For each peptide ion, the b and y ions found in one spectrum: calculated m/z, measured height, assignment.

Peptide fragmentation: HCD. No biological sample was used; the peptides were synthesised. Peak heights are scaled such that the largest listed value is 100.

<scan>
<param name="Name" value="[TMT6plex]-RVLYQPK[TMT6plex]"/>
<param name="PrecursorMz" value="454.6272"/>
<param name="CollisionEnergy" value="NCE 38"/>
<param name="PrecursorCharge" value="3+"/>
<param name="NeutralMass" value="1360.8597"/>
<x>976.603 889.546 764.450 761.487 601.387 598.424 493.803 485.340 473.328 445.276 386.271 381.247 376.276 299.716 243.174 237.168 193.639</x>
<abundance>1 10 2 9 3 5 2 3 100 29 6 10 31 7 4 18 11</abundance>
<assignment>"y6" "b5" "y4" "b4" "y3" "b3" "b6++" "b2" "y2" "b5++" "b1" "b4++" "y1" "b3++" "b2++" "y2++" "b1++"</assignment>
</scan>

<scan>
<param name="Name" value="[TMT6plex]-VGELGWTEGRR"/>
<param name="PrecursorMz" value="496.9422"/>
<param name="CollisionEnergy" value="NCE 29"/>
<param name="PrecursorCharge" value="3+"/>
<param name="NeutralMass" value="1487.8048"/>
<x>1103.559 1101.578 871.488 804.411 685.408 657.854 628.387 618.332 580.794 517.284 515.303 487.762 431.220 402.709 388.242 386.260 331.220 329.239 309.670 259.146 194.624 175.119</x>
<abundance>2 5 10 3 54 40 16 16 20 18 72 100 10 11 8 5 2 6 15 6 33 29</abundance>
<assignment>"y9" "b8" "b6" "y6" "b5" "b10++" "b4" "y5" "y10++" "y4" "b3" "y8++" "y7++" "y6++" "y3" "b2" "y2" "b1" "y5++" "y4++" "y3++" "y1"</assignment>
</scan>

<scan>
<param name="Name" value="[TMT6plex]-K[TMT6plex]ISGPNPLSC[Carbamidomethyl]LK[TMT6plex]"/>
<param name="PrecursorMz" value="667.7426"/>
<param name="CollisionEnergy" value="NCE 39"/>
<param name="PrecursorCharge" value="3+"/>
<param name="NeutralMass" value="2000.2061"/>
<x>1301.708 1214.677 1157.655 1060.602 1055.661 946.559 849.507 844.566 813.476 787.544 756.934 736.422 700.512 676.919 649.390 633.403 587.428 576.861 528.334 489.360 473.783 471.313 422.786 394.276 376.276 350.760 325.199 294.218</x>
<abundance>1 1 1 1 11 12 6 6 1 4 1 41 4 4 16 12 9 20 100 16 7 5 31 14 28 6 1 5</abundance>
<assignment>"y10" "y9" "y8" "y7" "b6" "y6" "y5" "b4" "b11++" "b3" "b10++" "y4" "b2" "b9++" "y3" "b8++" "b1" "b7++" "b6++" "y2" "y6++" "b5++" "b4++" "b3++" "y1" "b2++" "y3++" "b1++"</assignment>
</scan>

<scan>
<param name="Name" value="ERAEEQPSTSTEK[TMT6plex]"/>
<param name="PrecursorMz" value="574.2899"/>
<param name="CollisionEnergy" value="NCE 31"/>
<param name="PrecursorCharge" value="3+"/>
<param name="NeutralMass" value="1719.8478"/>
<x>1028.464 978.531 927.417 881.478 794.446 743.332 693.398 615.273 606.366 505.318 489.769 486.231 464.212 420.696 376.276 372.170 347.203 308.140 303.687 286.151</x>
<abundance>5 5 10 7 28 100 34 19 42 45 16 4 6 5 39 11 3 5 4 4</abundance>
<assignment>"b9" "y7" "b8" "y6" "y5" "b6" "y4" "b5" "y3" "y2" "y7++" "b4" "b8++" "b7++" "y1" "b6++" "y4++" "b5++" "y3++" "b2"</assignment>
</scan>

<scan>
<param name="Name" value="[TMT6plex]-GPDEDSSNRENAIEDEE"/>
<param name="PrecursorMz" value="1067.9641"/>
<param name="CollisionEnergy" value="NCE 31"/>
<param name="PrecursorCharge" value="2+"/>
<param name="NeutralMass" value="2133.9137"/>
<x>1392.587 994.438 929.916 872.403 807.881 751.339 743.341 715.821 658.799 628.314 499.271 287.192</x>
<abundance>12 24 100 29 18 12 53 6 6 6 53 12</abundance>
<assignment>"y12" "b16++" "b15++" "b14++" "b13++" "b12++" "b5" "b11++" "b10++" "b4" "b3" "b1"</assignment>
</scan>

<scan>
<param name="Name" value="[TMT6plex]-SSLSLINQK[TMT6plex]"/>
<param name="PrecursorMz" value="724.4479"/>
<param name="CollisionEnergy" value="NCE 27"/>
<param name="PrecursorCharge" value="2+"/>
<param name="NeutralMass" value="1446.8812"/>
<x>1131.693 1072.620 1044.661 944.561 931.577 844.545 830.518 731.461 717.434 618.377 604.350 517.318 504.334 404.234 376.276 317.202</x>
<abundance>17 13 14 17 35 22 47 51 51 100 41 60 37 44 70 51</abundance>
<assignment>"y8" "b8" "y7" "b7" "y6" "y5" "b6" "y4" "b5" "y3" "b4" "b3" "y2" "b2" "y1" "b1"</assignment>
</scan>

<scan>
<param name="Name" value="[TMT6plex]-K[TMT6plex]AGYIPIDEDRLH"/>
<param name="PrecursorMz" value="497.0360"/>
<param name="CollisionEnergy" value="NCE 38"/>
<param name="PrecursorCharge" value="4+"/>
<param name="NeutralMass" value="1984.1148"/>
<x>994.495 897.442 878.550 784.358 669.331 658.903 572.994 540.289 497.751 496.321 439.779 358.247 329.736 294.218 270.648 269.161 156.077</x>
<abundance>3 4 2 16 7 1 2 5 1 52 100 29 2 1 1 2 12</abundance>
<assignment>"y8" "y7" "b4" "y6" "y5" "b8++" "b11+++" "y4" "y8++" "b5++" "b4++" "b3++" "b2++" "b1++" "y4++" "y2" "y1"</assignment>
</scan>

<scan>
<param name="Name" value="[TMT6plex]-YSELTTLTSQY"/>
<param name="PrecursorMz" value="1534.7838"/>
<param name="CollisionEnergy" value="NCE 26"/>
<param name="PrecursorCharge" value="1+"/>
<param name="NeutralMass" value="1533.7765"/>
<x>1353.710 1225.651 1142.558 1138.619 1037.572 924.488 823.440 722.392 609.308 480.266 393.234</x>
<abundance>66 35 4 96 100 75 48 46 26 7 9</abundance>
<assignment>"b10" "b9" "y10" "b8" "b7" "b6" "b5" "b4" "b3" "b2" "b1"</assignment>
</scan>

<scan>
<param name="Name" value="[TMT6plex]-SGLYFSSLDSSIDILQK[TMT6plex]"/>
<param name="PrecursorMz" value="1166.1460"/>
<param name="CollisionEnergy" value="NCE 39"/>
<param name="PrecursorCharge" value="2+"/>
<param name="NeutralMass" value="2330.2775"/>
<x>1601.790 1534.853 1286.647 1247.704 1199.615 1132.677 1084.588 971.504 958.613 884.472 845.529 797.440 730.502 650.371 617.418 504.334 487.308 376.276 374.224 317.202</x>
<abundance>26 8 10 9 45 30 9 32 13 28 21 45 58 82 54 70 100 93 41 23</abundance>
<assignment>"b13" "y12" "b10" "y9" "b9" "y8" "b8" "b7" "y6" "b6" "y5" "b5" "y4" "b4" "y3" "y2" "b3" "y1" "b2" "b1"</assignment>
</scan>

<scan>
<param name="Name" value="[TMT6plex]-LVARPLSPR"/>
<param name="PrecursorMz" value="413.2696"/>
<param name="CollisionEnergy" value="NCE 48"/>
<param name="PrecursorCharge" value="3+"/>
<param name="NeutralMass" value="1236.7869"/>
<x>569.341 513.360 483.819 472.288 448.277 442.323 440.303 398.743 383.760 359.204 343.254 335.234 285.174 272.172 175.119</x>
<abundance>43 18 1 21 4 60 6 2 6 23 100 13 3 23 47</abundance>
<assignment>"y5" "b3" "b7++" "y4" "y8++" "b2" "b6++" "y7++" "b5++" "y3" "b1" "b4++" "y5++" "y2" "y1"</assignment>
</scan>

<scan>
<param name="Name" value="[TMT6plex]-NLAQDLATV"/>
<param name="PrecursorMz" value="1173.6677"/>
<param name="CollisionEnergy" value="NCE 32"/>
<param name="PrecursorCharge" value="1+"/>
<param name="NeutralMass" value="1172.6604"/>
<x>1056.589 955.541 884.504 771.420 656.393 528.334 457.297 344.213</x>
<abundance>11 36 39 100 22 37 34 27</abundance>
<assignment>"b8" "b7" "b6" "b5" "b4" "b3" "b2" "b1"</assignment>
</scan>

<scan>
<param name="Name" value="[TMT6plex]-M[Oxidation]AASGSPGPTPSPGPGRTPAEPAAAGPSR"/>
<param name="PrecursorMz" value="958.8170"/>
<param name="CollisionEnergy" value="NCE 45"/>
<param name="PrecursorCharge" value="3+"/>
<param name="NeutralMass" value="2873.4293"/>
<x>1286.625 1249.623 1214.104 1178.586 1135.070 1124.569 1106.559 1063.043 1023.522 1014.516 1001.492 986.006 937.479 926.469 904.440 886.956 855.432 847.418 838.429 794.913 750.365 746.387 726.389 717.876 669.350 663.333 640.839 629.337 606.312 558.299 487.262 448.243 416.225 377.206 359.204 262.151 175.119</x>
<abundance>3 5 3 3 7 18 7 13 62 4 2 4 7 5 4 17 8 3 3 14 10 2 100 3 3 7 1 5 4 9 14 16 20 12 9 2 27</abundance>
<assignment>"b12" "y28++" "y27++" "y26++" "y25++" "y12" "y24++" "y23++" "y11" "y22++" "b9" "y21++" "y20++" "y10" "b8" "y19++" "y9" "b7" "y18++" "y17++" "b6" "y16++" "y8" "y15++" "y14++" "b5" "y13++" "y7" "b4" "y6" "y5" "b2" "y4" "b1" "y3" "y2" "y1"</assignment>
</scan>